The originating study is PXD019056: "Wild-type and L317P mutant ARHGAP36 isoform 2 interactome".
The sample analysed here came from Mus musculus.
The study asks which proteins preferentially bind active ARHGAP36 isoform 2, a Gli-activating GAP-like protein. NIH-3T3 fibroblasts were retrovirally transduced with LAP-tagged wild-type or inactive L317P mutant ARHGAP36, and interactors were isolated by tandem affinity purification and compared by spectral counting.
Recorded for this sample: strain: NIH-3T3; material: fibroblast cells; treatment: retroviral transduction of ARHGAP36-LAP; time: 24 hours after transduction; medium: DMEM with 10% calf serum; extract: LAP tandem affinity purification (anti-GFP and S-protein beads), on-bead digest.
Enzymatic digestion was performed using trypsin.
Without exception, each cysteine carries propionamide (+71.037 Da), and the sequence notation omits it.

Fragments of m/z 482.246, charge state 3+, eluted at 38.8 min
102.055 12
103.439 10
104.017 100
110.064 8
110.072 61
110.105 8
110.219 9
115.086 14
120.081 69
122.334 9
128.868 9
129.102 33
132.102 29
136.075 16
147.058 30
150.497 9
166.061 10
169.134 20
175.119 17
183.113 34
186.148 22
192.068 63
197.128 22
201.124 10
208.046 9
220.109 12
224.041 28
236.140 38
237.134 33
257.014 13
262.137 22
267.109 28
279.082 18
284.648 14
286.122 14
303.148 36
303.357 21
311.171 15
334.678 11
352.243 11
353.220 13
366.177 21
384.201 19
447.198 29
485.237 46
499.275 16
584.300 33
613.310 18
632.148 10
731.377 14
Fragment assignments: 120.081: F immonium, 110.072: H immonium, 485.237: y4, 303.148: b2, 584.300: y5, 147.058: a1, 132.102: y1, 366.177: internal VHE, 384.201: internal FVH, 613.310: b5, 499.275: b4, 311.171: internal PVN, 286.122: b2-NH3, 731.377: y6, 102.055: E immonium, 201.124: y2-H2O
Peptide: CKPVNTFVHESL
How sure: almost certain, 99%
Explained intensity: 38%
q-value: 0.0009
Precursor neutral mass: 1443.716 Da
Residues the ladder does not order: C1-K2, P3-V4, H9-S11